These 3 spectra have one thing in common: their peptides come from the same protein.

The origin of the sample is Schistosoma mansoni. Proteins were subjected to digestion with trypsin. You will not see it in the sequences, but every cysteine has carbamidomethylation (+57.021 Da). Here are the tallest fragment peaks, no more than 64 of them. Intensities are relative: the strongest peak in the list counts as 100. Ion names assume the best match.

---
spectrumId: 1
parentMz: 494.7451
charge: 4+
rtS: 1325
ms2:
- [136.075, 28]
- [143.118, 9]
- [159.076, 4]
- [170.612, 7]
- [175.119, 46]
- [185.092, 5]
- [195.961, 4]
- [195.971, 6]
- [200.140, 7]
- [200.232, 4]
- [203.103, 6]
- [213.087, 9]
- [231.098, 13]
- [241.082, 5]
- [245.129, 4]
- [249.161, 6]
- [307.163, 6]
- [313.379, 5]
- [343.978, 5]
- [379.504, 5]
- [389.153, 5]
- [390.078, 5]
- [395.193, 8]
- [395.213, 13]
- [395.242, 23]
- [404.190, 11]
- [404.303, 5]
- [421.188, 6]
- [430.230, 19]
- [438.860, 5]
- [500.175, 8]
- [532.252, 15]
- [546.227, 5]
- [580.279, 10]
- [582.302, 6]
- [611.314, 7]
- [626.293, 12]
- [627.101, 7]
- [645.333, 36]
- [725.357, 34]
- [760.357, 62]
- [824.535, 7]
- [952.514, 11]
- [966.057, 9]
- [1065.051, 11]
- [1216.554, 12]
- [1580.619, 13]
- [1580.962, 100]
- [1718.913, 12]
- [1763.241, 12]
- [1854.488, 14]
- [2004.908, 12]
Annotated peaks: y1 at 175.119 | b2 at 200.140 | y3 at 404.190 | b4 at 430.230 | y4 at 532.252 | y5 at 645.333 | y6 at 760.357
Best candidate: AKTEPTEETTKDLQNDR, confident, 99%

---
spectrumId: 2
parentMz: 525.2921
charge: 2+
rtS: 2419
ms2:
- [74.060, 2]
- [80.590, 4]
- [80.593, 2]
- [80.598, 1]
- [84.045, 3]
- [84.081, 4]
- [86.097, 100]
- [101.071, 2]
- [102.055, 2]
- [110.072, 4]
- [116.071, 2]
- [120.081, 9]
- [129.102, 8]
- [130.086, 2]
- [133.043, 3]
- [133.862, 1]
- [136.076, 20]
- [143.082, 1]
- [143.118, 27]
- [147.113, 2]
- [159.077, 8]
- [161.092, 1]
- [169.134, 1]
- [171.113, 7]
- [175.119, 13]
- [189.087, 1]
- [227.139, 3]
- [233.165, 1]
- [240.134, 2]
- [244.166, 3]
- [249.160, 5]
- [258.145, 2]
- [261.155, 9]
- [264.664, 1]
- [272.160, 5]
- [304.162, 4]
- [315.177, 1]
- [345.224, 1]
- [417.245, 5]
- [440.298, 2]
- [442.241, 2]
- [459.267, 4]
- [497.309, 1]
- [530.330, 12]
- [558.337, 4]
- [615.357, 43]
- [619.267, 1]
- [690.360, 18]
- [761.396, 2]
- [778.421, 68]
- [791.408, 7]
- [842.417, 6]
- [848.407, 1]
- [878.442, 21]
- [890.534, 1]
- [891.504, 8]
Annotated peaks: imm L/I at 86.097 | imm Y at 136.076 | b2 at 159.077 | y1 at 175.119 | a3 at 244.166 | b3 at 272.160 | y3 at 345.224 | y4-17 at 442.241 | y4 at 459.267 | y5 at 558.337 | y6 at 615.357 | y7-17 at 761.396 | y7 at 778.421 | y8 at 891.504
Best candidate: SAIYGVNGLR, confident, 99%
Likely also present: GLSTCLIER (2+, m/z 524.78): b2 at 171.113 | b3 at 258.145 | y2 at 304.162 | y3 at 417.245 | y4 at 530.330 | y5 at 690.360 | y6 at 791.408 | y7 at 878.442

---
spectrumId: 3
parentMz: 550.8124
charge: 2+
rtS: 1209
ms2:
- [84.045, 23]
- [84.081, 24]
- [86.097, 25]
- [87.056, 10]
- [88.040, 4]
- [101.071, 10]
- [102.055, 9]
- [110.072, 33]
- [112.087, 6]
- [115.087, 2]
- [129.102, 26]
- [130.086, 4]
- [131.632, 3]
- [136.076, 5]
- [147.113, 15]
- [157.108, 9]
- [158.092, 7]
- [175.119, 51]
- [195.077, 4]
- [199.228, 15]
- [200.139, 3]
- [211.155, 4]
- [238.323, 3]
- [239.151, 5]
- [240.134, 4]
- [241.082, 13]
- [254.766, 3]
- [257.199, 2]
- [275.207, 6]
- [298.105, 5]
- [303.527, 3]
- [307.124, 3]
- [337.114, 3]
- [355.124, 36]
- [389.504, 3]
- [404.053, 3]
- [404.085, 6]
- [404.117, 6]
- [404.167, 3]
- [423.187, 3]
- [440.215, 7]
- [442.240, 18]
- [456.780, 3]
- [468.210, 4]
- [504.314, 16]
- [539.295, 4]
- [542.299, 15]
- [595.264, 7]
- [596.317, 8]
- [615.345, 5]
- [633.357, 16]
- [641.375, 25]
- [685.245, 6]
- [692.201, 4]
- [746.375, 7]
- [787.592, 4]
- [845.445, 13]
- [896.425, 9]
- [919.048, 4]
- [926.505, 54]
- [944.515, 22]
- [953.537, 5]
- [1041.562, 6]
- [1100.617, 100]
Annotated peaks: imm Q-17 at 84.045 | imm D at 88.040 | imm Q at 101.071 | imm R-17 at 112.087 | y1-18 at 157.108 | y1-17 at 158.092 | y1 at 175.119 | b2-17 at 239.151 | y4-18 at 442.240 | precursor-17(2+) at 542.299 | b6 at 641.375 | y7 at 746.375 | y8 at 845.445 | b9 at 926.505 | y9 at 944.515 | precursor at 1100.617
Best candidate: RVVASQVADR, confident, 99%

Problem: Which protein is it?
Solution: Eukaryotic translation initiation factor 3 subunit G (A0A5K4F5N0).

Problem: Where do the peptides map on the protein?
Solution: RVVASQVADR (54-63), AKTEPTEETTKDLQNDR (153-169), SAIYGVNGLR (256-265).

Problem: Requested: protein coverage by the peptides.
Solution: 37 of 281 residues, which is 13%.